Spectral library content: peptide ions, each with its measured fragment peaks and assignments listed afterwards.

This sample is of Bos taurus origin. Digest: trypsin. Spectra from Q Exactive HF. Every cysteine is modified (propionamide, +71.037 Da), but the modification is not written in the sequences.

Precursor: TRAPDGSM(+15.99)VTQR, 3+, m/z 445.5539
101.071 15 immonium Q
102.055 12
129.066 20
129.102 21
131.118 23
136.076 10
147.113 19
149.045 11
158.092 12 y1-NH3
167.056 14
171.077 29
175.119 54 y1
185.091 12
189.087 28
212.972 21
215.139 37
217.082 27
225.123 16
242.151 39
243.134 20
273.647 10
288.203 21
293.669 17
303.177 20 y2
322.665 12
323.169 34
325.156 14
329.192 14 b3
334.161 17 b7-H2O^2
341.019 18
359.028 100
370.687 9
372.860 44
378.196 10
379.196 15
404.225 86 y3
407.678 12 b8-H2O^2
412.213 11
418.216 39
424.220 45 precursor-CH4SO^3
478.260 20
503.292 75 y4
509.759 11
510.260 56
513.277 12 a5
517.266 12
518.274 18
526.288 25
526.785 90
541.272 23 b5
546.287 33
558.287 12
558.785 79
586.327 10 y5-CH4SO
598.290 23 b6
632.333 10
646.318 21
647.323 65
649.323 11
650.324 12 y5
667.313 41 b7-H2O
685.327 23 b7
776.374 12 y7-H2O
832.365 9 b8
Confidence: secure

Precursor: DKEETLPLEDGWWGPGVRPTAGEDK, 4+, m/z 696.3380
201.123 19
211.143 33 int. LP
212.957 18
212.981 13
215.139 11 int. TL
226.118 13 b2-H2O
229.119 6
249.160 8
256.057 6
262.141 18 y2
277.153 12
325.183 6
340.189 12 int. PLE
353.408 6
374.211 9
402.246 19
452.224 8
455.212 22 int. PLED
502.218 7 b4
546.300 20
563.798 28 y11^2
581.832 15
592.307 100 y12^2
603.263 8 b5
610.316 8
629.322 7
653.317 8
676.835 9 y13-NH3^2
684.002 12
685.344 98 y13^2
687.362 13
689.671 15 y19^3
698.334 30 b6-H2O
712.342 7
716.345 40 b6
727.362 11 y20^3
735.372 10
736.361 33
778.387 10 y14^2
778.887 14 y14^2 iso1
791.394 9
791.876 12
806.894 30 y15^2
856.379 8
864.409 24 y16^2
897.478 8
919.930 10 y17-H2O^2
922.479 9
928.938 17 y17^2
976.542 11
985.489 17 y18^2
985.975 8
989.516 12
1091.591 14
1126.584 8 y11
1127.591 10 y11 iso1
1183.612 15 y12
1223.588 9
1471.726 12
Confidence: secure

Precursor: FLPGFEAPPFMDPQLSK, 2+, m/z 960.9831
136.075 4
147.112 4 y1
155.081 13 int. PG
169.098 3 int. AP
172.108 5
175.119 2
177.102 3
201.123 2 int. LS
226.119 7 int. PQ
233.165 9 a2
234.144 6 y2
261.160 3 b2
270.146 2
274.156 5
277.118 3 int. FE
302.149 18 int. PGF
334.139 2 int. GFE
337.151 3
339.203 3 int. PQL
347.230 4 y3
348.152 7 int. FEA
385.186 15
398.240 3
403.196 4
405.177 3 int. GFEA
413.180 7
416.250 31
431.191 24 int. PGFE
474.232 10 y8-H2O^2
484.221 3
502.227 31 int. PGFEA
545.293 3
554.332 2 y5-H2O
571.286 3 y10-H2O^2
572.339 48 y5
580.291 12 y10^2
588.247 25 int. PPFMD
599.283 4 int. PGFEAP
649.296 5
687.366 4 y6
734.391 5
762.383 4 b7
818.406 3 y7
830.904 12 y15^2
926.442 3
942.530 2
947.516 6
965.470 3 y8
983.604 3
1031.493 3
1062.525 15 y9
1074.543 2
1089.467 9
1141.554 5 y10-H2O
1159.579 100 y10
1165.639 3
1185.706 4
1230.614 15 y11
1359.636 5
1360.665 3
1463.806 3
1550.847 3
1563.730 3 y14
1660.808 3 y15
Confidence: secure

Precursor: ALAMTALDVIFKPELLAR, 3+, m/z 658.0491
136.076 9
147.112 7
157.134 100 a2
173.092 5 int. TA
175.090 9 int. AM-CO
175.119 12 y1
183.151 7
185.129 84 b2
185.165 8 int. VI-CO
200.139 13
203.085 6 int. AM
211.144 7
213.159 10 int. VI
233.096 5 int. MT
256.166 42 b3
276.171 6 int. FK
286.121 8 int. AMT-H2O
286.176 4 int. TAL
300.158 7 int. ALD
303.572 11
304.133 10 int. AMT
311.208 5
328.186 10 int. LDV
357.159 11
375.171 5 int. AMTA
399.225 7 int. ALDV
401.204 12 int. TALD
413.761 5 y7^2
472.326 6 y4
473.241 4
482.260 7
488.255 5 b5
500.270 7
532.241 5
582.304 6
585.267 4
590.670 5
593.370 9 y10^2
603.275 6
650.881 13 y11^2
684.333 7
689.843 4
698.419 66 y6
702.346 9
707.427 20 y12^2
742.950 20 y13^2
767.390 5
793.470 44 y14^2
812.398 6
826.517 23 y7
840.464 14
858.987 27 y15^2
872.464 5
872.962 10
885.495 6 y16-H2O^2
894.508 40 y16^2
925.486 4
973.584 57 y8
975.571 5
1086.670 46 y9
1185.740 10 y10
1300.773 17 y11
1301.754 11
1413.836 7 y12
Confidence: secure

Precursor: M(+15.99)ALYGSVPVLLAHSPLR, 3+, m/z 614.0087
127.086 13
136.075 15 immonium Y
155.081 13 b2-CH4SO
169.133 10 int. VP-CO
175.118 16 y1
185.165 5
191.084 45 a2
197.128 15 int. VP
213.159 5
219.079 74 b2
221.092 5 int. YG
226.118 7
231.112 12
240.134 10
249.159 7
250.154 5
268.165 21 b3-CH4SO
279.173 19
288.204 7 y2
290.113 17 int. YGS-H2O
304.168 7 a3
308.123 20 int. YGS
310.212 13 int. PVL
314.151 5 b3-H2O
332.163 66 b3
344.196 4
361.184 8
379.196 9
385.254 8 y3
389.180 9
403.197 5
453.778 13 y8^2
460.288 9
472.286 17 y4
542.832 5 y10-H2O^2
550.294 4
551.839 77 y10^2
557.339 65
601.370 5 y11^2
607.324 4
608.322 4
609.345 26 y5
628.378 20
673.398 14 y13^2
680.381 40 y6
706.382 6
729.423 26
749.395 7
754.931 13 y14^2
777.424 9
793.466 33 y7
811.474 5 y15^2
848.459 26
849.462 30
863.472 4
876.487 7
877.498 10
906.552 26 y8
961.544 15
962.548 21
1005.628 10
1006.612 4
1102.669 100 y10
1345.786 5 y13
Confidence: secure

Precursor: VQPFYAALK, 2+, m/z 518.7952
72.081 100 immonium V
74.060 5
84.045 12 immonium Q-NH3
84.081 17 immonium K-NH3
85.800 3
86.097 91 immonium L/I
87.056 5
101.071 9 immonium Q
102.055 9
106.106 4
110.071 12
117.102 23
120.081 21 immonium F
129.065 3
129.102 22 y1-H2O
130.086 8 y1-NH3
136.075 19 immonium Y
143.081 4 int. AA
143.118 4
147.113 14 y1
157.133 19 int. AL-CO
167.055 8
169.133 7
173.127 4
175.118 12
185.128 6 int. AL
194.081 4
197.129 5
199.106 4
200.139 6 a2
201.123 14
211.108 18 b2-NH3
212.972 8
215.138 6
217.134 7 int. PF-CO
228.134 28 b2
229.118 3
233.129 5
244.093 3
245.127 8 int. PF
250.118 4
260.196 6 y2
261.126 6
261.155 5
299.062 22
305.183 3
331.234 5 y3
344.978 4
360.190 4
402.202 4
402.266 5 y4
405.227 9 y7^2
408.190 3 int. PFY
415.035 4
433.212 4
479.223 12 int. PFYA
486.738 5
522.269 6
550.262 11 int. PFYAA
565.325 6 y5
686.352 7
712.400 5 y6
803.415 4
809.454 28 y7
Confidence: secure